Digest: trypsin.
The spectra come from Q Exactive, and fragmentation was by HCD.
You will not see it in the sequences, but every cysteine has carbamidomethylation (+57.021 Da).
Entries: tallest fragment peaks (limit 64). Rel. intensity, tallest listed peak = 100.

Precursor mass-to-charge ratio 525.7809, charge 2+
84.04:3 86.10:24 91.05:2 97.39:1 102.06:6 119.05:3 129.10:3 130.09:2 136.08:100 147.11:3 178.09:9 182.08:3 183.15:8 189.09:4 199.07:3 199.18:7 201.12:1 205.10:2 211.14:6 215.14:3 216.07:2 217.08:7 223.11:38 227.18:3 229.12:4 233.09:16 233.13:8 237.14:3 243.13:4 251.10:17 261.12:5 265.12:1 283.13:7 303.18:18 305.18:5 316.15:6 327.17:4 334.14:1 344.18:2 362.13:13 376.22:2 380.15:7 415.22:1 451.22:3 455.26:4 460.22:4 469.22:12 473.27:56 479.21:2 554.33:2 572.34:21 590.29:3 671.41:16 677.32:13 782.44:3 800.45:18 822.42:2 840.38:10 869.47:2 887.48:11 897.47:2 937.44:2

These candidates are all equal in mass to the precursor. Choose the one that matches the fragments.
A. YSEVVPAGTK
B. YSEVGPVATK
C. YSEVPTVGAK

Answer A: YSEVVPAGTK. Series b and y, matched ions: 12 for A, 8 for B and 9 for C.

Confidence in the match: 0.90
Peak identities:
- Imm-E-H2O, 84.04
- Imm-E, 102.06
- y1-H2O, 129.10
- y1-NH3, 130.09
- Imm-Y, 136.08
- y1, 147.11
- int SE-CO, 189.09
- int SE-H2O, 199.07
- int EV-CO, 201.12
- int SE, 217.08
- a2, 223.11
- int EV, 229.12
- b2-H2O, 233.09
- y5²⁺, 237.14
- b2, 251.10
- y3, 305.18
- int SEV, 316.15
- int PAGT, 327.17
- b3-H2O, 362.13
- y4, 376.22
- b3, 380.15
- int SEVV, 415.22
- a4, 451.22
- y5-H2O, 455.26
- y5, 473.27
- b4, 479.21
- y6-H2O, 554.33
- y6, 572.34
- y7, 671.41
- y8-H2O, 782.44
- y8, 800.45
- y9-H2O, 869.47
- y9, 887.48